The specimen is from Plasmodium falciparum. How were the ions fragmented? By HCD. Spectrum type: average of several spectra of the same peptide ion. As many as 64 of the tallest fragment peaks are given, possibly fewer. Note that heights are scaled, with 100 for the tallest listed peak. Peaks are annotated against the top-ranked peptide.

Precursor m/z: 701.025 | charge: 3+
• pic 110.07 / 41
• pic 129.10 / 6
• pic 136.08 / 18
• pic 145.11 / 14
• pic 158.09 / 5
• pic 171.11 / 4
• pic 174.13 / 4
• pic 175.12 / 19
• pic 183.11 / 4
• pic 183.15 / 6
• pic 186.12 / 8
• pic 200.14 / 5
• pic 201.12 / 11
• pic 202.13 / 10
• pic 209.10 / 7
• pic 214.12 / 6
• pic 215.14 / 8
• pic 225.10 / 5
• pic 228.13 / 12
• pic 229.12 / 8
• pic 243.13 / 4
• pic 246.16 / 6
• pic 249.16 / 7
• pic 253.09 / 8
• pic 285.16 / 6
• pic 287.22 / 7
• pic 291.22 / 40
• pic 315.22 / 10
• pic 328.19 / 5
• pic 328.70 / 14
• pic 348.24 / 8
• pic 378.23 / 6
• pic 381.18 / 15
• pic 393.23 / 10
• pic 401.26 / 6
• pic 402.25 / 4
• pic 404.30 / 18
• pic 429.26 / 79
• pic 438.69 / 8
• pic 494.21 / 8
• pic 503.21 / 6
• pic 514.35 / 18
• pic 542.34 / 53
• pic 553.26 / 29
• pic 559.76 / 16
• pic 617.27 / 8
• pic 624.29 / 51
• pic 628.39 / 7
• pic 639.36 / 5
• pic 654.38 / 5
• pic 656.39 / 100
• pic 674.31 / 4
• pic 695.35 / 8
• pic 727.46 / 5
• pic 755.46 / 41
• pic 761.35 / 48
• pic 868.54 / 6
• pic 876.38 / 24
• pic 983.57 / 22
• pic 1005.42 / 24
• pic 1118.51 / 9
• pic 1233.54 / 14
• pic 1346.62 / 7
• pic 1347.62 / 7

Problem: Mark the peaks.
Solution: 110.07: imm. H | 145.11: tag ion | 158.09: y1-NH3 | 174.13: a1 | 175.12: y1 | 186.12: internal-NV-CO | 200.14: internal-LN-CO | 201.12: internal-LD-CO | 202.13: b1 | 209.10: internal-HA | 214.12: internal-NV | 215.14: internal-IE-CO | 225.10: internal-DH-CO | 228.13: internal-LN | 229.12: internal-LD | 243.13: internal-IE | 246.16: y2 | 253.09: internal-DH | 287.22: a2 | 315.22: b2 | 328.19: internal-VLD | 381.18: y6++ | 393.23: y3 | 401.26: a3 | 429.26: b3 | 438.69: y7++ | 494.21: y8-H2O++ | 503.21: y8++ | 514.35: a4 | 542.34: b4 | 553.26: y4 | 559.76: y9++ | 617.27: y10++ | 624.29: y5 | 628.39: a5 | 639.36: b5-NH3 | 656.39: b5 | 695.35: precursor-NH3+++ | 727.46: a6 | 755.46: b6 | 761.35: y6 | 868.54: b7 | 876.38: y7 | 983.57: b8 | 1005.42: y8 | 1118.51: y9 | 1233.54: y10 | 1346.62: y11 | 1347.62: y11 M+1

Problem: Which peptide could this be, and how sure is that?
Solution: (itraq4)-GLNINVLDIEDHAC(cam)FAR
How sure: almost certain, 99%

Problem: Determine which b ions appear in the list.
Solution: b1, b2, b3, b4, b5, b6, b7 and b8.

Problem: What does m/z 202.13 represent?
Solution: The identity of the m/z 202.13 peak is b1: the first residue (G), charge 1+.

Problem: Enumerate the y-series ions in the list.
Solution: y1, y2, y3, y4, y5, y6, y7, y8, y9, y10 and y11.